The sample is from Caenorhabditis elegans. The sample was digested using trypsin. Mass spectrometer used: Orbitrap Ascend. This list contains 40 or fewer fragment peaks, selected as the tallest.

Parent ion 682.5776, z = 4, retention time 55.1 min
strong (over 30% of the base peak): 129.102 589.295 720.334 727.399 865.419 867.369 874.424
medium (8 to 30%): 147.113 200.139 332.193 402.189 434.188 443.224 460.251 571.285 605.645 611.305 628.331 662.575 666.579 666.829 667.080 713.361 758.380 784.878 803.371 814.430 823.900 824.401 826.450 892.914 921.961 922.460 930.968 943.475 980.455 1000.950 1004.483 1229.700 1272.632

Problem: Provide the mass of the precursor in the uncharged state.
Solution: 2726.281 Da, where the mass equals 4 times (m/z − 1.00728).

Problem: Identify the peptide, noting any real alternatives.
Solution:
  AKAELDVSESELKDMTIM[Oxidation]MEQGQK [very strong]

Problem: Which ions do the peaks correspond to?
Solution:
- y_1-H2O, 129.10
- y_1, 147.11
- b_2, 200.14
- y_3, 332.19
- y_7-CH4SO²⁺, 402.19
- y_7²⁺, 434.19
- y_4-NH3, 443.22
- y_4, 460.25
- y_5-H2O, 571.29
- y_5, 589.30
- b_6-NH3, 611.31
- b_6, 628.33
- prec-CH4SO⁴⁺, 666.58
- prec-CH4SO⁴⁺ 13C, 666.83
- prec-CH4SO⁴⁺ 13C2, 667.08
- y_6, 720.33
- b_7, 727.40
- b_14²⁺, 758.38
- y_13²⁺, 784.88
- y_7-CH4SO, 803.37
- b_8, 814.43
- b_15²⁺, 823.90
- b_15²⁺ 13C, 824.40
- b_16-H2O²⁺, 865.42
- y_7, 867.37
- b_16²⁺, 874.42
- y_15²⁺, 892.91
- b_17-H2O²⁺, 921.96
- b_17-NH3²⁺, 922.46
- b_17²⁺, 930.97
- b_9, 943.48
- y_8, 980.46
- y_17²⁺, 1000.95
- b_18²⁺, 1004.48
- b_12, 1272.63

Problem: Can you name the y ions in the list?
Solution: y1, y3, y4, y5, y6, y7, y8, y13, y15 and y17.

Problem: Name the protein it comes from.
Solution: Chromosome condensation protein dpy-27 (dpy-27, P48996), residues 504 to 527.